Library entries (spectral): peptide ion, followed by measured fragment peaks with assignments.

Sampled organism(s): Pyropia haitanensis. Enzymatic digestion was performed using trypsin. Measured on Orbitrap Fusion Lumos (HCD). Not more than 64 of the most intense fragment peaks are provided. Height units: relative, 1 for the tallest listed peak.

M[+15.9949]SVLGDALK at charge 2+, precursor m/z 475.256
126.90 0.09 / 129.10 0.24 = y1-H2O / 130.09 0.16 = y1-NH3
136.08 0.12 / 138.85 0.10 / 141.10 0.16
147.11 0.25 = y1 / 169.10 0.09 / 171.08 0.12 = b2-CH4SO
175.12 0.10 / 178.20 0.20 / 178.24 0.59
196.11 0.12 / 207.08 0.13 = a2 / 211.22 0.09
221.13 0.50 / 235.07 0.35 = b2 / 249.12 0.20
260.20 0.15 = y2 / 331.24 0.24 = y3 / 334.14 0.39 = b3
357.17 0.26 / 418.18 0.14 / 428.87 0.13
503.28 0.76 = y5 / 537.71 0.17 / 586.32 0.21
587.32 0.29 / 616.37 1.00 = y6 / 715.44 0.29 = y7
802.47 0.18 = y8 / 812.47 0.20
Match confidence: 0.99

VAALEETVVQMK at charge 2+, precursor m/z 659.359
129.10 0.18 = y1-H2O / 130.09 0.09 = y1-NH3 / 131.12 0.15
136.08 0.15 / 143.08 0.22 / 143.12 0.19 = a2
147.11 0.15 = y1 / 157.13 0.15 / 171.11 0.41 = b2
175.12 0.16 / 178.23 0.38 / 197.13 0.09
201.09 0.09 / 201.12 0.09 / 214.12 0.11
218.15 0.09 / 225.12 0.19 / 242.15 1.00 = b3
243.15 0.10 / 272.12 0.14 / 278.15 0.08 = y2
297.15 0.18 / 314.17 0.10 = internal-ALE / 315.17 0.12
355.24 0.10 = b4 / 388.20 0.10 = y3-H2O / 389.19 0.15 = y3-NH3
406.21 0.14 = y3 / 428.26 0.11 / 444.24 0.14
459.21 0.10 = internal-EETV / 473.23 0.08 = internal-LEET / 505.29 0.18 = y4
560.28 0.14 / 565.31 0.40 = y10-H2O^2 / 585.78 0.08
587.28 0.12 / 588.28 0.14 / 604.34 0.12 = y5
641.34 0.10 / 646.33 0.10 / 661.33 0.37
701.35 0.08 / 705.40 0.08 = y6 / 713.34 0.08
714.34 0.09 / 751.31 0.16 / 752.31 0.10
776.36 0.48 / 801.49 0.11 / 834.44 0.32 = y7
847.43 0.18 / 852.31 0.09 / 872.52 0.36
945.48 0.15 = y8-H2O / 962.44 0.54 / 963.47 0.71 = y8
986.63 0.10 / 1017.54 0.30 / 1020.48 0.11
1075.52 0.65 / 1076.54 0.67 / 1130.64 0.12
1147.61 0.22 = y10
Match confidence: 0.99

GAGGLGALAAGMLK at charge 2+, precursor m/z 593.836
129.07 0.06 = b2 / 129.10 0.03 = y1-H2O / 130.09 0.03 = y1-NH3
141.06 0.02 / 143.12 0.05 = internal-GL-CO / 147.11 0.05 = y1
169.13 0.06 / 171.11 0.02 = internal-GL / 178.21 0.06
178.24 0.07 / 186.09 0.05 = b3 / 197.13 0.10
198.09 0.02 / 215.11 0.08 = a4 / 228.13 0.03 = internal-GGL
242.15 0.03 = internal-LGA / 243.11 0.19 = b4 / 254.15 0.07
255.15 0.03 / 260.20 0.08 = y2 / 271.18 0.02
283.17 0.02 / 285.01 0.02 / 285.16 0.03 = internal-GGLG
300.13 0.02 / 310.19 0.03 / 311.17 0.11
313.19 0.03 = internal-GALA / 328.20 0.36 = a5 / 331.15 0.03
338.18 0.03 = b5-H2O / 355.07 0.04 / 356.19 0.09 = b5
382.21 0.03 / 385.22 0.05 = a6 / 391.23 0.04 = y3
413.22 0.02 = b6 / 441.26 0.04 / 443.24 0.02
444.22 0.03 / 448.26 0.15 = y4 / 456.26 0.02
466.24 0.07 = b7-H2O / 496.29 0.02 / 519.30 0.17 = y5
520.80 0.02 / 527.27 0.02 / 553.34 0.03
569.33 0.02 / 572.29 0.08 / 579.33 0.03 = b8-H2O
584.82 0.05 = precursor-H2O^2 / 585.31 0.06 / 587.33 0.04
590.33 0.29 = y6 / 650.37 0.02 = b9-H2O / 685.37 0.03
703.42 0.32 = y7 / 774.45 0.19 = y8 / 796.45 0.02
831.48 1.00 = y9 / 944.56 0.13 = y10 / 1001.58 0.05 = y11
1058.61 0.11 = y12
Match confidence: 0.99

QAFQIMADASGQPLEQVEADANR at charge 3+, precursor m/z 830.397
169.10 0.05 / 175.12 0.11 = y1 / 178.24 0.44
183.15 0.15 / 204.13 0.13 / 211.14 0.09
228.14 0.08 / 258.11 0.07 = internal-ADA / 276.13 0.06
307.85 0.05 / 317.22 0.07 / 318.11 0.06 = internal-MAD
321.58 0.05 / 325.19 0.14 / 328.17 0.06
340.19 0.11 = internal-PLE / 347.17 0.15 = b3 / 360.20 0.21 = y3
431.26 0.09 / 458.20 0.08 = b4-NH3 / 468.24 0.11
475.23 0.17 = b4 / 476.23 0.07 / 497.26 0.12
522.30 0.10 / 544.31 0.07 / 546.27 0.20 = y5
547.25 0.07 / 559.26 0.15 / 571.28 0.10 = b5-NH3
588.31 0.08 = b5 / 621.32 0.21 = y11^2 / 630.30 0.07
641.40 0.37 / 675.31 0.42 = y6 / 676.33 0.11 = y12-H2O^2
677.32 0.07 / 696.35 0.08 / 774.38 0.28 = y7
821.93 0.07 / 822.39 0.10 / 883.00 0.27
902.44 0.34 = y8 / 903.47 0.08 / 905.43 0.13 = b8
918.51 0.26 / 953.01 0.09 / 962.03 0.58
974.46 0.08 / 1003.44 0.12 / 1013.47 0.12 = y9-H2O
1018.57 0.41 / 1020.46 1.00 / 1031.48 0.45 = y9
1118.63 0.16 / 1144.55 0.18 = y10 / 1202.59 0.08
1230.57 0.20 = b12-H2O / 1241.61 0.77 = y11 / 1344.64 0.19
1429.75 0.12 / 1457.70 0.11 / 1514.71 0.11
Match confidence: 0.99